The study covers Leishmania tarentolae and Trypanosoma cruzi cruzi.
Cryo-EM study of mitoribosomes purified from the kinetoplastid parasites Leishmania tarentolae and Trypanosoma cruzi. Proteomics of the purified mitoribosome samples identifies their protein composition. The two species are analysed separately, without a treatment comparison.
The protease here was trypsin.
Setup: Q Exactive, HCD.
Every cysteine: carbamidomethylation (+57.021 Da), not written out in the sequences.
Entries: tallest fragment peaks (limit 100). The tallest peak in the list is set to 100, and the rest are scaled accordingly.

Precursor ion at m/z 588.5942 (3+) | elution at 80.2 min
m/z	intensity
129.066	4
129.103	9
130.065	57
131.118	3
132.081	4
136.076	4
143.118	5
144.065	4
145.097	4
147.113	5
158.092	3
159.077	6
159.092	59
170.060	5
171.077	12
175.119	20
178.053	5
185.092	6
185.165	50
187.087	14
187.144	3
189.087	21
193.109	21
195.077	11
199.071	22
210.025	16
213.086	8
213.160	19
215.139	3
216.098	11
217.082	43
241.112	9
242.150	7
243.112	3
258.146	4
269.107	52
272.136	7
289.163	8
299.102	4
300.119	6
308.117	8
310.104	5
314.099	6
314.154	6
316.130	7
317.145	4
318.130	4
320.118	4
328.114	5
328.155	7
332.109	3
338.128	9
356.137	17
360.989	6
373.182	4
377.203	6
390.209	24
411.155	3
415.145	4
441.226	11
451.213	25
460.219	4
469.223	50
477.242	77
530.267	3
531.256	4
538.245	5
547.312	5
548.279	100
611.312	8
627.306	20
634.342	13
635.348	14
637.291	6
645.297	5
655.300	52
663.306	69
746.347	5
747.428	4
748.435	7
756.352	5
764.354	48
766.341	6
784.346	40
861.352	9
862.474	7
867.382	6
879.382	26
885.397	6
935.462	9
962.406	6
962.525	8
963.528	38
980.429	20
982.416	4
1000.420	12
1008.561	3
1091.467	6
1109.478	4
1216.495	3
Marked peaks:
y1 +R 175.119
y2 +N 289.163
y3 +T 390.209
y4 +S 477.242
y5 +A 548.279
y6 +D 663.306
y7 +T 764.354
y8 +D 879.382
y9 +T 980.429
y10 +E 1109.478
b2 +HM 269.107
b3 +S 356.137
b4 +L 469.223
b5 +W 655.300
b5++ 328.155
b6 +E 784.346
b7 +T 885.397
b8 +D 1000.420
b10 +TD 1216.495
y1-NH3 158.092
y2-NH3 272.136
y3-NH3 373.182
y4-NH3 460.219
y5-H2O 530.267
y5-NH3 531.256
y6-H2O 645.297
y7-H2O 746.347
y10-H2O 1091.467
b3-H2O 338.128
b4-H2O 451.213
b5-H2O 637.291
b6-H2O 766.341
b7-H2O 867.382
b8-H2O 982.416
a2 241.112
a4 441.226
a5 627.306
a6 756.352
internal AS 159.077
internal ST-H2O 171.077
internal ST 189.087
internal TD-H2O 199.071
internal TN 216.098
internal TD 217.082
internal TDT-H2O 300.119
internal DTD-H2O 314.099
internal WE 316.130
internal TDT 318.130
internal DTD 332.109
imm. W 159.092
Leading candidate: HMSLWETDTDASTNR (99%)
PTMs: none
Formula: C72H110N22O28S
Precursor mass error: +1.5 ppm
Explained intensity: 68%
Bonds covered: 13 of 14
From protein: Uncharacterized protein (LtaPh_1612200, A0A640KCQ4)
Residues: 108-122
Observed mass: 1762.761 Da
Order not shown by the fragments: H1-M2